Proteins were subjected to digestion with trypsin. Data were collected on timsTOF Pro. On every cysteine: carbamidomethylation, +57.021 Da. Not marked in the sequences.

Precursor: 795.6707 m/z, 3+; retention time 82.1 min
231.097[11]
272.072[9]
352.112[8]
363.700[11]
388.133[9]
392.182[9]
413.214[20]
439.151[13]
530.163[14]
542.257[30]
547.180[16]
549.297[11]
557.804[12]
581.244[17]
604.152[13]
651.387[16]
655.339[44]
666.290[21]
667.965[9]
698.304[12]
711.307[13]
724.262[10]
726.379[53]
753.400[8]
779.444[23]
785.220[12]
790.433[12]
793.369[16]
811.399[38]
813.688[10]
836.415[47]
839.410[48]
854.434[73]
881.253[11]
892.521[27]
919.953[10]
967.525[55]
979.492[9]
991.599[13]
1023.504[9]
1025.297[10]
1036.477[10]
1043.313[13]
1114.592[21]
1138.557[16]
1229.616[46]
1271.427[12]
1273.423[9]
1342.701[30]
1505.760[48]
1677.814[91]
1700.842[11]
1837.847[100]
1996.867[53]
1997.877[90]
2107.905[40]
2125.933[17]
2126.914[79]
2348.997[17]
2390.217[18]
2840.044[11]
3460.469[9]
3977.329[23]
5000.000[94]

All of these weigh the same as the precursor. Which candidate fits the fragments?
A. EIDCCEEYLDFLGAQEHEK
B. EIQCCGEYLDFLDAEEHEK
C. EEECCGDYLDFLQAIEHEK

Select C (EEECCGDYLDFLQAIEHEK). b and y ion matches: 2 for A, 2 for B and 19 for C.

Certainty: near certain
Interpreted peaks: 1837.847: y15, 1677.814: y14, 1997.877: y16, 2126.914: y17, 854.434: y7, 967.525: y8, 726.379: y6, 1505.760: y12, 839.410: y14^2, 1229.616: y10, 655.339: y5, 1342.701: y11, 542.257: y4, 1114.592: y9, 413.214: y3, 1043.313: b8, 557.804: y9^2, 1271.427: b10, 231.097: a2, 1025.297: b8-H2O, 392.182: internal DYL, 388.133: b3